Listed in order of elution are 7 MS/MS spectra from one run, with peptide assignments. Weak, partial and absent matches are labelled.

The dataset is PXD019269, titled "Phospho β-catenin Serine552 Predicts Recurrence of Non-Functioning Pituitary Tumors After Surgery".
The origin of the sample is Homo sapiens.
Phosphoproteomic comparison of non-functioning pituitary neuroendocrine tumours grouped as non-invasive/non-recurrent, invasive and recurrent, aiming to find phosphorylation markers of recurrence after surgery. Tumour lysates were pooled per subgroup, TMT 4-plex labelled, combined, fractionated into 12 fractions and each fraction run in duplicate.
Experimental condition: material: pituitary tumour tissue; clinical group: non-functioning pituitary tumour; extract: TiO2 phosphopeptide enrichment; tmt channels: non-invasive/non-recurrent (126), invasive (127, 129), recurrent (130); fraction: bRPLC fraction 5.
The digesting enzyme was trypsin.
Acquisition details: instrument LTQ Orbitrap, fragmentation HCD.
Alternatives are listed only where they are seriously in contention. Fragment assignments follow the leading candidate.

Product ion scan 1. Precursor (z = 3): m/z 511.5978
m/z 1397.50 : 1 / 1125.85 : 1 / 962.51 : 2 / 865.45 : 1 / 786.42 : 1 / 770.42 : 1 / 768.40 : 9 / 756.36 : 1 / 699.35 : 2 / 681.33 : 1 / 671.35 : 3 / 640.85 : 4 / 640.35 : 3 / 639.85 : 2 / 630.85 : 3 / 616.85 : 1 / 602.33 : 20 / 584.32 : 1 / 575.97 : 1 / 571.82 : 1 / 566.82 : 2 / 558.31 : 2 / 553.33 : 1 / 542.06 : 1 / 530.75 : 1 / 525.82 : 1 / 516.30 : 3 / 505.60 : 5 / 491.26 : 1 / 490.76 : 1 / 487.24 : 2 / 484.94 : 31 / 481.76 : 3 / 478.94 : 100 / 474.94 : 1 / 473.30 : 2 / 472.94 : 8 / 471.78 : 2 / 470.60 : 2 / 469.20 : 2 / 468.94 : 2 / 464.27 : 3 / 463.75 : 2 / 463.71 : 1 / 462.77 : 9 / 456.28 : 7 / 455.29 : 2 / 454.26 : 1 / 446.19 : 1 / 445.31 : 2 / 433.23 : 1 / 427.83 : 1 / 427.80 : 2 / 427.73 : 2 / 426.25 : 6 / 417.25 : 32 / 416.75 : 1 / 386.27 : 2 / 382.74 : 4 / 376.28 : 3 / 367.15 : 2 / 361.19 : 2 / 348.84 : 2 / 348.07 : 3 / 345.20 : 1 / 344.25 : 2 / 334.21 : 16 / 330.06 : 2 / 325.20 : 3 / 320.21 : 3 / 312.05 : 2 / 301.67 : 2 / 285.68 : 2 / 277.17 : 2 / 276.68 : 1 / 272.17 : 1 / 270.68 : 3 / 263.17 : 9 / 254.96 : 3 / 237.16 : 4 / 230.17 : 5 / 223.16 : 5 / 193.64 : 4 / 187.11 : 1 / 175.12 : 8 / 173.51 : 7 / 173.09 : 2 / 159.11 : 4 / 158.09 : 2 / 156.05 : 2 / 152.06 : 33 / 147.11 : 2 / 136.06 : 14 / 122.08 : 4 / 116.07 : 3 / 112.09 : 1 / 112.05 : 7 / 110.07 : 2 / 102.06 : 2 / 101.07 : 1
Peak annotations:
m/z 175.12: y1
m/z 602.33: y5
m/z 301.67: y5++
m/z 530.75: y9++
m/z 386.27: b1
m/z 193.64: b1++
m/z 473.30: b2
m/z 237.16: b2++
m/z 285.68: b3++
m/z 334.21: b4++
m/z 382.74: b5++
m/z 158.09: y1-NH3
m/z 584.32: y5-H2O
m/z 671.35: y6-H3PO4
m/z 768.40: y7-H3PO4
m/z 865.45: y8-H3PO4
m/z 433.23: y8-H3PO4++
m/z 962.51: y9-H3PO4
m/z 481.76: y9-H3PO4++
m/z 455.29: b2-H2O
m/z 456.28: b2-NH3
m/z 553.33: b3-NH3
m/z 276.68: b3-H2O++
m/z 277.17: b3-NH3++
m/z 325.20: b4-H2O++
m/z 417.25: b6-H3PO4++
m/z 516.30: b8-H3PO4++
m/z 566.82: b9-H3PO4++
m/z 630.85: b10-H3PO4++
m/z 445.31: a2
m/z 478.94: precursor-H3PO4+++
m/z 505.60: precursor-H2O+++
m/z 101.07: imm(Q)
m/z 112.09: imm(R-NH3)
m/z 230.17: intact tag
Matches:
  [TMT6plex]-RSPPPS[Phospho]PTTQR (0.99)
Mods: a TMT 6/10/11-plex tag on the N-terminus and phosphorylation on S6
Chemical formula: C59[13C]4H107N19[15N]O22P
Mass error: +0.3 ppm
Protein: Dynamin-3 (DNM3, Q9UQ16)
Precursor neutral mass: 1531.772 Da
Residues the ladder does not order: P7-Q10

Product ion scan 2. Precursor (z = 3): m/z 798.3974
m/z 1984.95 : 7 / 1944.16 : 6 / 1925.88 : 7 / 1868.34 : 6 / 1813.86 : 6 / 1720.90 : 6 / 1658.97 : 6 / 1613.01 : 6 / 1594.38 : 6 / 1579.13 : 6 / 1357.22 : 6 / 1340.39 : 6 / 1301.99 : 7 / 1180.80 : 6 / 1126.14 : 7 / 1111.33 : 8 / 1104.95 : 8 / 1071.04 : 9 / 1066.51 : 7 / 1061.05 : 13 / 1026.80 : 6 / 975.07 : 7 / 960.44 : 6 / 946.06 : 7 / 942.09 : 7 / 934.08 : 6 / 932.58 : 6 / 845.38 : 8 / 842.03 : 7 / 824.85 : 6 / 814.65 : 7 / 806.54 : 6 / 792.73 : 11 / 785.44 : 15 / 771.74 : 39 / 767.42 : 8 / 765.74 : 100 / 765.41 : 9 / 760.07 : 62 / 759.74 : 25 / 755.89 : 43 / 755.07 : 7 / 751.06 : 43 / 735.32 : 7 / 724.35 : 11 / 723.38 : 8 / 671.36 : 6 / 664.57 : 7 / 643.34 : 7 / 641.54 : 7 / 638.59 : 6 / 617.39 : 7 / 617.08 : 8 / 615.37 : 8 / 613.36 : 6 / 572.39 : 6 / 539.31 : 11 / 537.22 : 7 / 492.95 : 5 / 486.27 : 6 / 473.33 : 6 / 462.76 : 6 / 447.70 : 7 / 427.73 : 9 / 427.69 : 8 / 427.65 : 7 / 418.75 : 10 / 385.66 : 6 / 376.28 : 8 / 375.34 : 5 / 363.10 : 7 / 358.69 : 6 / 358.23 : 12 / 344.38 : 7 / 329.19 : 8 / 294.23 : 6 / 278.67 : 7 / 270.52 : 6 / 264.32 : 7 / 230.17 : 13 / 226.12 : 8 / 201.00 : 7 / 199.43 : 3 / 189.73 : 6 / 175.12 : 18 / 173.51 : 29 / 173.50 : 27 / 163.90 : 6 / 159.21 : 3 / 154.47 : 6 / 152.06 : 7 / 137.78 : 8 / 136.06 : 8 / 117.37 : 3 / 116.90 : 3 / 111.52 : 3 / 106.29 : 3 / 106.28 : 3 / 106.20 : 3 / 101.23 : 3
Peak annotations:
m/z 175.12: y1
m/z 278.67: y4++
m/z 329.19: y5++
m/z 486.27: y8++
m/z 643.34: y11++
m/z 755.89: y13++
m/z 358.23: b1
m/z 615.37: b4
m/z 539.31: y4-NH3
m/z 785.44: b6-H3PO4
m/z 1061.05: b18-H3PO4++
m/z 765.74: precursor-H3PO4+++
m/z 792.73: precursor-NH3+++
m/z 230.17: intact tag
Matches:
  [TMT6plex]-QGSITS[Phospho]PQANEQSVTPQRR (0.70)
  [TMT6plex]-QGSIT[Phospho]SPQANEQSVTPQRR (0.15)
Same sequence; the site is what is uncertain.
Protein: Serine/arginine repetitive matrix protein 2 (SRRM2, Q9UQ35)
Precursor neutral mass: 2392.170 Da

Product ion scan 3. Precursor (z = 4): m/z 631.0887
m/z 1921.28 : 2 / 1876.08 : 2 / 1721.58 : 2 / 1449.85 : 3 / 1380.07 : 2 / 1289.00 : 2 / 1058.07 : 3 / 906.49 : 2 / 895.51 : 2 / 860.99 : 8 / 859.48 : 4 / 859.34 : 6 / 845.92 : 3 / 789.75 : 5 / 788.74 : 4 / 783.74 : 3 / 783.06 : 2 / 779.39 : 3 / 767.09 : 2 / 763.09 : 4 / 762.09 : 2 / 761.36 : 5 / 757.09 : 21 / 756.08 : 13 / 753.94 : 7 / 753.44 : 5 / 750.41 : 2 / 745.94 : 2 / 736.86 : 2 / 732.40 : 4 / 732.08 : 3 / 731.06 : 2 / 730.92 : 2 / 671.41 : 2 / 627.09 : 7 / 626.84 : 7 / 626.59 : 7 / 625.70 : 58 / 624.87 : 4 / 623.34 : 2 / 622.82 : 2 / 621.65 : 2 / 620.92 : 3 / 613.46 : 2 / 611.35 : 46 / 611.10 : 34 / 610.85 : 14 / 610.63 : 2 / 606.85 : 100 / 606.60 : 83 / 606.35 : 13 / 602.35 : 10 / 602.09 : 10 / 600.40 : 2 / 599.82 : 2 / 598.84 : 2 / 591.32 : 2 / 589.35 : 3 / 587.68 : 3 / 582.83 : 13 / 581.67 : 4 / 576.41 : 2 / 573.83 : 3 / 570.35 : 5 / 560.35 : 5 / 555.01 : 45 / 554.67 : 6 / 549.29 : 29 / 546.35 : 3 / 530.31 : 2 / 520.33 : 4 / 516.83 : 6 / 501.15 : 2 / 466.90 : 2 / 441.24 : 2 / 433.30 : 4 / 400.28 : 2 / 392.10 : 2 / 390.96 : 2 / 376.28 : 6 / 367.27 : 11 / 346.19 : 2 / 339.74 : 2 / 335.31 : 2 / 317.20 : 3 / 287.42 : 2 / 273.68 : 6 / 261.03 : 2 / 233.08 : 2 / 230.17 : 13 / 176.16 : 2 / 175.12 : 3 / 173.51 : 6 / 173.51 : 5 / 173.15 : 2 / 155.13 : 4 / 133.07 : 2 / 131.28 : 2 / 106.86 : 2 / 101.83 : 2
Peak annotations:
m/z 376.28: y1
m/z 367.27: y2++
m/z 516.83: y5++
m/z 560.35: y6++
m/z 624.87: y7++
m/z 555.01: y9+++
m/z 625.70: y11+++
m/z 317.20: b1
m/z 859.34: b5
m/z 549.29: b3-H3PO4
m/z 761.36: b5-H3PO4
m/z 845.92: b12-H3PO4++
m/z 606.60: precursor-H3PO4++++
m/z 626.59: precursor-H2O++++
m/z 626.84: precursor-NH3++++
m/z 230.17: intact tag
m/z 606.85: precursor-H3PO4++++ iso1
m/z 627.09: precursor-NH3++++ iso1
Matches:
  [TMT6plex]-SYS[Phospho]PDGK[TMT6plex]ESPSDK[TMT6plex]K[TMT6plex] (0.98)
Mods: a TMT 6/10/11-plex tag on the N-terminus, phosphorylation on S3, a TMT 6/10/11-plex tag on K7, a TMT 6/10/11-plex tag on K13 and a TMT 6/10/11-plex tag on K14
Chemical formula: C96[13C]16H182N21[15N]4O37P
Mass error: -1.1 ppm
Protein: Matrin-3 (MATR3, P43243)
Precursor neutral mass: 2520.326 Da
Residues the ladder does not order: Y2-S3, P4-D5, G6-K7, P10-D12

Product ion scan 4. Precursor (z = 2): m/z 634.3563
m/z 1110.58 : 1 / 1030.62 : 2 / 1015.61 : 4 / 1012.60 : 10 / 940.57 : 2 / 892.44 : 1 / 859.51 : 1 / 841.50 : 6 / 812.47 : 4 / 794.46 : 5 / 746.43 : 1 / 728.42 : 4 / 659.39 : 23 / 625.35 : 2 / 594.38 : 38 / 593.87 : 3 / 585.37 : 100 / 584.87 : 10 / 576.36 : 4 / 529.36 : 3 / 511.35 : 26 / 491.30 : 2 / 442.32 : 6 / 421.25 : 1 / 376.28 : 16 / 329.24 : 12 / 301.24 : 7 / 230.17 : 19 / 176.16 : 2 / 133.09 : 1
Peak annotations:
m/z 376.28: y1
m/z 491.30: y2
m/z 659.39: y4
m/z 329.24: b1
m/z 442.32: b2
m/z 892.44: b6
m/z 728.42: y5-H3PO4
m/z 841.50: y6-H3PO4
m/z 421.25: y6-H3PO4++
m/z 511.35: b3-H3PO4
m/z 794.46: b6-H3PO4
m/z 301.24: a1
m/z 585.37: precursor-H3PO4++
m/z 625.35: precursor-H2O++
m/z 230.17: intact tag
Matches:
  [TMT6plex]-VLS[Phospho]PADK[TMT6plex] (0.99)
Mods: a TMT 6/10/11-plex tag on the N-terminus, phosphorylation on S3 and a TMT 6/10/11-plex tag on K7
Chemical formula: C48[13C]8H97N10[15N]2O18P
Mass error: -0.8 ppm
Protein: Hemoglobin subunit alpha (HBA1, P69905)
Precursor neutral mass: 1266.698 Da
Residues the ladder does not order: P4-A5

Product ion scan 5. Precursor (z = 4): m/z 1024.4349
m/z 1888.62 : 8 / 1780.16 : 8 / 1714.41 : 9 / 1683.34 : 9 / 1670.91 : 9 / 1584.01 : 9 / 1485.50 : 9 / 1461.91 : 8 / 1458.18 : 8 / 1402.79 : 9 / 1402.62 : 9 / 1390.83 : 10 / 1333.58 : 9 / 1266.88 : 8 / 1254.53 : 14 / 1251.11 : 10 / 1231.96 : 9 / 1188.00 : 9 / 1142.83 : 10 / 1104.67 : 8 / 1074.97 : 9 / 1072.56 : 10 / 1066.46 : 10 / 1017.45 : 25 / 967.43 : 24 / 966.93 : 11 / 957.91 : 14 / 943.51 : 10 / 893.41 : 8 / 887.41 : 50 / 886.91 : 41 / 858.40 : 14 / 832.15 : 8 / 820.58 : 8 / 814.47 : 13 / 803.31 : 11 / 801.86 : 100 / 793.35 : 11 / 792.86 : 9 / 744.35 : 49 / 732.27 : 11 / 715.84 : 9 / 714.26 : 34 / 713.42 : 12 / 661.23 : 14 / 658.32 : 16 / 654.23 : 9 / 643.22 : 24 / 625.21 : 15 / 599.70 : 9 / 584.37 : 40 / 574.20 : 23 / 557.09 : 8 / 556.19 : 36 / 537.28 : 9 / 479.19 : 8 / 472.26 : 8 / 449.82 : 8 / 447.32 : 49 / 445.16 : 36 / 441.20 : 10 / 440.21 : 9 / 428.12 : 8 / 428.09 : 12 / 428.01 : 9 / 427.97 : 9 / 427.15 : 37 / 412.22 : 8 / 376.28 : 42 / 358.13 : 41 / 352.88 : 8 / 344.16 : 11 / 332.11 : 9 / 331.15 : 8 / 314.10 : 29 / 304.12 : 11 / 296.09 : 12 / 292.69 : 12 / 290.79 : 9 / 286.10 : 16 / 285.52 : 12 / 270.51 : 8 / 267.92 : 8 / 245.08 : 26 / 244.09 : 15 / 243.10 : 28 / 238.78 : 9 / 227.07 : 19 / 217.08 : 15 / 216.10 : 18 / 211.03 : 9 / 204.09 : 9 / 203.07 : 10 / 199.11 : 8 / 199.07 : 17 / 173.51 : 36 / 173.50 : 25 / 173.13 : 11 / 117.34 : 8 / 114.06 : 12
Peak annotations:
m/z 376.28: y1
m/z 447.32: y2
m/z 584.37: y3
m/z 292.69: y3++
m/z 713.42: y4
m/z 814.47: y5
m/z 943.51: y6
m/z 472.26: y6++
m/z 1072.56: y7
m/z 658.32: y9++
m/z 715.84: y10++
m/z 744.35: y11++
m/z 801.86: y12++
m/z 858.40: y13++
m/z 886.91: y14++
m/z 966.93: y15++
m/z 1017.45: y16++
m/z 1074.97: y17++
m/z 114.06: b1
m/z 243.10: b2
m/z 358.13: b3
m/z 445.16: b4
m/z 574.20: b5
m/z 661.23: b6
m/z 732.27: b7
m/z 803.31: b8
m/z 792.86: y12-H2O++
m/z 793.35: y12-NH3++
m/z 1066.46: y17-NH3++
m/z 1188.00: y19-NH3++
m/z 427.15: b4-H2O
m/z 556.19: b5-H2O
m/z 643.22: b6-H2O
m/z 714.26: b7-H2O
m/z 199.07: internal SE-H2O
m/z 203.07: internal DS
m/z 216.10: internal SQ
m/z 217.08: internal SE
m/z 227.07: internal ED-H2O
m/z 244.09: internal DQ
m/z 245.08: internal ED
m/z 286.10: internal SES-H2O
m/z 304.12: internal SES
m/z 314.10: internal EDS-H2O
m/z 331.15: internal C[Carbamidomethyl]GI
m/z 332.11: internal EDS
m/z 344.16: internal SQQ
m/z 887.41: y14++ iso1
m/z 967.43: y15++ iso1
Matches:
  [Acetyl]-AEDSESAASQQSLELDDQDTC[Carbamidomethyl]GIDGDNEEETEHAK[TMT6plex] (0.99)
Mods: acetylation on the N-terminus, carbamidomethylation on C21 and a TMT 6/10/11-plex tag on K35
Chemical formula: C159[13C]4H253N44[15N]O76S
Mass error: -0.9 ppm
Protein: Glycylpeptide N-tetradecanoyltransferase 2 (NMT2, O60551)
Precursor neutral mass: 4093.710 Da
Residues the ladder does not order: S9-Q18, N27-E28

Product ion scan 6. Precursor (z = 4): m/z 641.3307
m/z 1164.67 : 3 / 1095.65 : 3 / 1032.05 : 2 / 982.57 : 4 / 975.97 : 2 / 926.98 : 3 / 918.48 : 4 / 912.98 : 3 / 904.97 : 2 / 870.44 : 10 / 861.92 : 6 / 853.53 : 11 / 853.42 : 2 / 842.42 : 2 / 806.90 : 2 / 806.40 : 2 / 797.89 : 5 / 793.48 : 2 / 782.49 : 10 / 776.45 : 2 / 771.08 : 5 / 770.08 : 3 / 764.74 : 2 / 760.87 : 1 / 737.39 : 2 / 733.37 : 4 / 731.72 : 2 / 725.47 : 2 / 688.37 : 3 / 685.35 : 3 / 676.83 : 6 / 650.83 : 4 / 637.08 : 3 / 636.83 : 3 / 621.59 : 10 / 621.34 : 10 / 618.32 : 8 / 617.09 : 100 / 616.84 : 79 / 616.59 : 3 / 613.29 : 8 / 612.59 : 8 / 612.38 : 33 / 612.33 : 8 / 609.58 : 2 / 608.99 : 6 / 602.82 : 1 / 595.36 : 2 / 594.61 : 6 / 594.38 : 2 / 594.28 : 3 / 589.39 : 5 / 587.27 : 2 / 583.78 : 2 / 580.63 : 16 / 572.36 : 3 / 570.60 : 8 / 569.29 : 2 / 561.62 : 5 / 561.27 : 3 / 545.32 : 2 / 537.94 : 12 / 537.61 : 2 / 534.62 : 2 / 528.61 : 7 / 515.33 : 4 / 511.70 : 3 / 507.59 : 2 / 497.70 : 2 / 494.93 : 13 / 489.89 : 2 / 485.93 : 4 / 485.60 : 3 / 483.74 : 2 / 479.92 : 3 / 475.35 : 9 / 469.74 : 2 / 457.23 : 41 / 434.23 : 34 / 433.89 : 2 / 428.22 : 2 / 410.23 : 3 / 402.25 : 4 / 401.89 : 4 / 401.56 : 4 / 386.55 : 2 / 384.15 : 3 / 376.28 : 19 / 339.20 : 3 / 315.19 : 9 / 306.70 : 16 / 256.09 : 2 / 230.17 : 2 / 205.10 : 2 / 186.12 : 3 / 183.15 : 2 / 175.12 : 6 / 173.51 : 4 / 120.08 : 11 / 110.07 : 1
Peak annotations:
m/z 175.12: y1
m/z 402.25: y3
m/z 515.33: y4
m/z 612.38: y5
m/z 306.70: y5++
m/z 725.47: y6
m/z 782.49: y7
m/z 853.53: y8
m/z 982.57: y9
m/z 1095.65: y10
m/z 315.19: b3++
m/z 650.83: b9++
m/z 434.23: b9+++
m/z 489.89: b10+++
m/z 570.60: b12+++
m/z 594.28: b13+++
m/z 613.29: b14+++
m/z 975.97: b15++
m/z 595.36: y5-NH3
m/z 1164.67: y11-H3PO4
m/z 918.48: y17-H3PO4++
m/z 685.35: b10-H3PO4++
m/z 806.40: b12-H3PO4++
m/z 870.44: b14-H3PO4++
m/z 926.98: b15-H3PO4++
m/z 1032.05: b17-H3PO4++
m/z 616.84: precursor-H3PO4++++
m/z 636.83: precursor-H2O++++
m/z 637.08: precursor-NH3++++
m/z 339.20: internal PLQ
m/z 230.17: intact tag
m/z 594.61: b13+++ iso1
m/z 617.09: precursor-H3PO4++++ iso1
m/z 806.90: b12-H3PO4++ iso1
Matches:
  [TMT6plex]-GWRPSSREDS[Phospho]LEAGLPLQVR (0.95)
Mods: a TMT 6/10/11-plex tag on the N-terminus and phosphorylation on S10
Chemical formula: C105[13C]4H178N32[15N]O36P
Mass error: -0.7 ppm
Protein: Chromogranin-A (CHGA, P10645)
Precursor neutral mass: 2561.294 Da
Residues the ladder does not order: G1-R3, P4-D9, Q18-V19

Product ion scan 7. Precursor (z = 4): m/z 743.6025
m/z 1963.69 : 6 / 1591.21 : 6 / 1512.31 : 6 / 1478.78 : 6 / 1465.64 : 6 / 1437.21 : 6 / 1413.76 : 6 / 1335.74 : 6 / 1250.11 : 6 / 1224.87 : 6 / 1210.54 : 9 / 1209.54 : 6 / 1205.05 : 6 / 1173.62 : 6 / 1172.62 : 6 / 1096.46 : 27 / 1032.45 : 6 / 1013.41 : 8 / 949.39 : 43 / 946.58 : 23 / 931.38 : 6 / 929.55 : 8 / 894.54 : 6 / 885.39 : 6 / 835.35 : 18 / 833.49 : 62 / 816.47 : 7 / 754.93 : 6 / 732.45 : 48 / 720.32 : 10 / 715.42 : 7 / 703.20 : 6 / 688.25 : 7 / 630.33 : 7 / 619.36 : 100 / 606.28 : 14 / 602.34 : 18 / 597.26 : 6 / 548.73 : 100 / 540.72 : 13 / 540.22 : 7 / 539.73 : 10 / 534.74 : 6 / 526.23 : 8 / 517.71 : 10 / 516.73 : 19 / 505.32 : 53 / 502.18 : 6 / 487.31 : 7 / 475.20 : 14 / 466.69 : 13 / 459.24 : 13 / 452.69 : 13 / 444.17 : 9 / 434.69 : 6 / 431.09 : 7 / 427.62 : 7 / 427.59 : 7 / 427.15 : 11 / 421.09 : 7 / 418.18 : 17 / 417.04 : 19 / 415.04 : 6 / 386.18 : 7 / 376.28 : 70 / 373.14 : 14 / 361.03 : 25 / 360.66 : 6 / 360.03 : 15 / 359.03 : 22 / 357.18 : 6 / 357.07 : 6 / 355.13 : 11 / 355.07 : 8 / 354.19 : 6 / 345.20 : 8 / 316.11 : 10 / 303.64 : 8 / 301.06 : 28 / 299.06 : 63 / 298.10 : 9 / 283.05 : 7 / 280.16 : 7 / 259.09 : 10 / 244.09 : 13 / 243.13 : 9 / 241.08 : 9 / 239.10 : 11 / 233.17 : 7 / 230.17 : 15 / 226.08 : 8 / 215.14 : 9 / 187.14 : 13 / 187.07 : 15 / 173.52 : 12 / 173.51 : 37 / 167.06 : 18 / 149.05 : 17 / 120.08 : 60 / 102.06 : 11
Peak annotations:
m/z 376.28: y1
m/z 505.32: y2
m/z 619.36: y3
m/z 732.45: y4
m/z 833.49: y5
m/z 946.58: y6
m/z 345.20: b1
m/z 459.24: b2
m/z 606.28: b3
m/z 720.32: b4
m/z 835.35: b5
m/z 949.39: b6
m/z 1096.46: b7
m/z 1209.54: b8
m/z 487.31: y2-H2O
m/z 602.34: y3-NH3
m/z 715.42: y4-NH3
m/z 816.47: y5-NH3
m/z 929.55: y6-NH3
m/z 885.39: b6-CH4SO
m/z 931.38: b6-H2O
m/z 298.10: internal EGE-H2O
m/z 316.11: internal EGE
m/z 355.13: internal EEN-H2O
m/z 357.18: internal NEL
m/z 373.14: internal EEN
m/z 502.18: internal EEEN
m/z 102.06: imm(E)
m/z 120.08: imm(F)
m/z 230.17: intact tag
m/z 1210.54: b8 iso1
Matches:
  [TMT6plex]-DNM[Oxidation]NDNFLEGEEENELTLNEK[TMT6plex] (0.99)
Mods: a TMT 6/10/11-plex tag on the N-terminus, oxidation on M3 and a TMT 6/10/11-plex tag on K21
Chemical formula: C118[13C]8H197N29[15N]2O49S
Mass error: +0.1 ppm
Protein: Secretogranin-1 (CHGB, P05060)
Precursor neutral mass: 2970.381 Da
Residues the ladder does not order: E9-E15